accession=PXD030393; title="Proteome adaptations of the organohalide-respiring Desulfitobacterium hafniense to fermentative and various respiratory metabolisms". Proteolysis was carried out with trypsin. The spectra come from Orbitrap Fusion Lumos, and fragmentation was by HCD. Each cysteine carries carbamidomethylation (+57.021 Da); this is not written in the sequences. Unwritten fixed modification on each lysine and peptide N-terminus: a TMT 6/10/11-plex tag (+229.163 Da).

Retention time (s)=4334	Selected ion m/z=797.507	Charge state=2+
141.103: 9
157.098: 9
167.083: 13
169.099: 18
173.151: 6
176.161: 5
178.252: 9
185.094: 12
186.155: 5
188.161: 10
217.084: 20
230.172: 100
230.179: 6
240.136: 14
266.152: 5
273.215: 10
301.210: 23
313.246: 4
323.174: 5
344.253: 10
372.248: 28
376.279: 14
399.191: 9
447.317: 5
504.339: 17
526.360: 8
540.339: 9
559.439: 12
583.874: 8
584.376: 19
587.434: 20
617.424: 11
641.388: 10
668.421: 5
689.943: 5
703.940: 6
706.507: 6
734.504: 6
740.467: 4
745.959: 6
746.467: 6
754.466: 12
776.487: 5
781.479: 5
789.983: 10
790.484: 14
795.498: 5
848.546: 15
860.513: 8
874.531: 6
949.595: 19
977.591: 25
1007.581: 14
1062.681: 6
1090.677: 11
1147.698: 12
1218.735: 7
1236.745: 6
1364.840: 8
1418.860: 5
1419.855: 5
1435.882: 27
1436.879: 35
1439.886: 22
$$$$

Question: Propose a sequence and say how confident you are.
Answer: KFNELGAK
Estimated confidence: almost certain

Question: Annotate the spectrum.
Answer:
mz,ion
230.172,whole tag
376.279,y1
447.317,y2
504.339,y3
559.439,a1
587.434,b1
617.424,y4
706.507,a2
734.504,b2
746.467,y5
848.546,b3
860.513,y6
949.595,a4
977.591,b4
1007.581,y7
1062.681,a5
1090.677,b5
1147.698,b6
1218.735,b7

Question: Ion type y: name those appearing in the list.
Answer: y1, y2, y3, y4, y5, y6 and y7.